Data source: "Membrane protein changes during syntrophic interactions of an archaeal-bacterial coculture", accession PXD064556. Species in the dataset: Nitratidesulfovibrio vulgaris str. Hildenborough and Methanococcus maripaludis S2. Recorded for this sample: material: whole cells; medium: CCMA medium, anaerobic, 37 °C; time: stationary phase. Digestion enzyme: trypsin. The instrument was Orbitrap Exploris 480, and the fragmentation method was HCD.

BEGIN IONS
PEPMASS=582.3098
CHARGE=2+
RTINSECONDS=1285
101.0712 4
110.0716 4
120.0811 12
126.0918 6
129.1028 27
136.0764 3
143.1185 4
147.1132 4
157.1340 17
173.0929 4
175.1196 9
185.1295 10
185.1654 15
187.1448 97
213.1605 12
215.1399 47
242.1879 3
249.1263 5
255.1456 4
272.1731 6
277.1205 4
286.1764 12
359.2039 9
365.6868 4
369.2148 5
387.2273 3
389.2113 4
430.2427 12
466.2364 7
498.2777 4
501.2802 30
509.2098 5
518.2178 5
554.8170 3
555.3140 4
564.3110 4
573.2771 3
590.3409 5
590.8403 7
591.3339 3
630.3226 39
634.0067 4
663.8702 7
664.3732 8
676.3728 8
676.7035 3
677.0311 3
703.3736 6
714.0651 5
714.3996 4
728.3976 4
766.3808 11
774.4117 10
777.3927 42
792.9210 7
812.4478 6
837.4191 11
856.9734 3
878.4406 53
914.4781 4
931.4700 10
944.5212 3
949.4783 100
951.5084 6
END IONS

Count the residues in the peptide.
11 amino acid residues.

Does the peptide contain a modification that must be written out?
None to report.

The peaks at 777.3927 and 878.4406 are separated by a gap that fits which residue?
The gap is 101.0479, which matches threonine (T), residue mass 101.0477.

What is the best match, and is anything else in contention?
TLATFEAASPR (prob. 99%)

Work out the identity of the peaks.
[(949.4783, "y9+"), (187.1448, "a2+"), (878.4406, "y8+"), (215.1399, "b2+"), (777.3927, "y7+"), (630.3226, "y6+"), (501.2802, "y5+"), (157.1340, "int LA-CO"), (120.0811, "Imm-F"), (286.1764, "b3+"), (430.2427, "y4+"), (185.1295, "int LA"), (931.4700, "y9-H2O+"), (359.2039, "y3+"), (175.1196, "y1+"), (466.2364, "y9-H2O++"), (272.1731, "y2+"), (369.2148, "b4-H2O+"), (249.1263, "int TF"), (173.0929, "int AT"), (255.1456, "y2-NH3+"), (277.1205, "int FE"), (387.2273, "b4+")]

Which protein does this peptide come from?
Lipoprotein, putative (DVU_3125, Q726I2, Nitratidesulfovibrio vulgaris), residues 196 to 206.